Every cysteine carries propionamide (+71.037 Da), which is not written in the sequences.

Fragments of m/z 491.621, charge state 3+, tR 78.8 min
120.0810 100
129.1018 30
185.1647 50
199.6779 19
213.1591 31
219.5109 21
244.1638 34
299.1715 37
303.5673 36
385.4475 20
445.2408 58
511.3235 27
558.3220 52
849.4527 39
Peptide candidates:
- VILNALSGFISNPK - 90%
Elemental formula: C68H113N17O19
Intensity explained: 83%
Cleavages seen: 6 of 13
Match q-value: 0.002
Protein match: Torsin-1A (TOR1A, A0A3Q1MQM0)
Precursor neutral mass: 1471.841 Da
Matched peaks:
120.0810 immonium F
129.1018 y1-H2O
185.1647 a2
213.1591 b2
244.1638 y2
299.1715 LNA internal
445.2408 y4
511.3235 b5
558.3220 y5
849.4527 y8

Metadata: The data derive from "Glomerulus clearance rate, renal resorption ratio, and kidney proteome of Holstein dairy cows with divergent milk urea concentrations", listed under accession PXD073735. Biological source: Bos taurus. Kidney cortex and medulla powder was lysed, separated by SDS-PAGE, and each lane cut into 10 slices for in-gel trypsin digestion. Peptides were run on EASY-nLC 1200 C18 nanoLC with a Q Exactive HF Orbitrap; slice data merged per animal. The sample: strain: German Holstein; material: kidney cortex and medulla; medium: total mixed ration, 15% crude protein. The proteins were cleaved with trypsin. Instrument: Q Exactive HF.